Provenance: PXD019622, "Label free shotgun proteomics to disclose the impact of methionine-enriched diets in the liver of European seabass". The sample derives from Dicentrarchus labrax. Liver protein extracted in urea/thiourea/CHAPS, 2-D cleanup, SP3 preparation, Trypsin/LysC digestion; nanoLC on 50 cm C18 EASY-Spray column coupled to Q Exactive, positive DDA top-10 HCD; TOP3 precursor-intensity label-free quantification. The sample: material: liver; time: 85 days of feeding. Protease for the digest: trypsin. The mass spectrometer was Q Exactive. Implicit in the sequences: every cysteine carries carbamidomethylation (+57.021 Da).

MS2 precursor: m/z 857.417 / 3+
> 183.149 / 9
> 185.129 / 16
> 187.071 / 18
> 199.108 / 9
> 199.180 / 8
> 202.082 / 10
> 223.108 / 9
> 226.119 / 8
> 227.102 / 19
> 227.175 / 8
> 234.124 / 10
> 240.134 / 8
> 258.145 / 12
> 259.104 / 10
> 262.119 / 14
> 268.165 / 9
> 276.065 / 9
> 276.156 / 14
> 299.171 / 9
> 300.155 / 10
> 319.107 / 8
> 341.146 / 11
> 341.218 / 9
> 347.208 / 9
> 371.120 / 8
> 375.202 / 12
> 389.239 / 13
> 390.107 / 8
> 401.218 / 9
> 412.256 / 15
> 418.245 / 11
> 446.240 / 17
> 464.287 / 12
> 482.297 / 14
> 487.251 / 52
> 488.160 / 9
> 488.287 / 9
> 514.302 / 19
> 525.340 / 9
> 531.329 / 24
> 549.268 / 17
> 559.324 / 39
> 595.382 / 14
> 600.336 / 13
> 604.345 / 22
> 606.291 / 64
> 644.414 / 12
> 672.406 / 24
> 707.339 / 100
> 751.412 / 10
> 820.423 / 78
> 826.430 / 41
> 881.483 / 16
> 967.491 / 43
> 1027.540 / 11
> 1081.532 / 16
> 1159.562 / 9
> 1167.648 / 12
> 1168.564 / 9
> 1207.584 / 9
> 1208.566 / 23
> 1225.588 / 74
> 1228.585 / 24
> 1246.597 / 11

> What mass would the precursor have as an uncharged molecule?
Mass (neutral) 2569.229 Da, computed as (m/z − 1.00728) × 3.

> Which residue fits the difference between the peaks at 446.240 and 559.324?
Measured gap 113.084 versus residue mass 113.084: a match to leucine or isoleucine (L/I).

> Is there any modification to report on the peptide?
No, there is none to report.

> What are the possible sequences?
#1 LAFGGLLGEGEDSVGSNFLTGCLEK: 99%

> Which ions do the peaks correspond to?
276.156: y2 +EK
389.239: y3 +L
549.268: y4 +C
606.291: y5 +G
707.339: y6 +T
820.423: y7 +L
967.491: y8 +F
1081.532: y9 +N
1168.564: y10 +S
1225.588: y11 +G
185.129: b2 +LA
446.240: b5 +FGG
559.324: b6 +L
672.406: b7 +L
1159.562: b12
1246.597: b13 +S
258.145: y2-H2O
1207.584: y11-H2O
1208.566: y11-NH3
1228.585: b13-H2O
418.245: a5
531.329: a6
644.414: a7
187.071: internal-GE
199.180: internal-LL-CO
202.082: internal-SN
227.175: internal-LL
234.124: internal-NF-CO
259.104: internal-GSN
262.119: internal-NF
300.155: internal-LGE
319.107: internal-TGC
341.218: internal-GGLL
375.202: internal-NFL

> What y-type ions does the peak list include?
y2, y3, y4, y5, y6, y7, y8, y9, y10 and y11.

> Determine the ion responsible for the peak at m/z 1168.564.
m/z 1168.564, ion y10, the last 10 residues (SNFLTGCLEK), charge 1+.

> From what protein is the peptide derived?
Sex hormone-binding globulin (shbg, Q5MNV9), residues 344 to 368.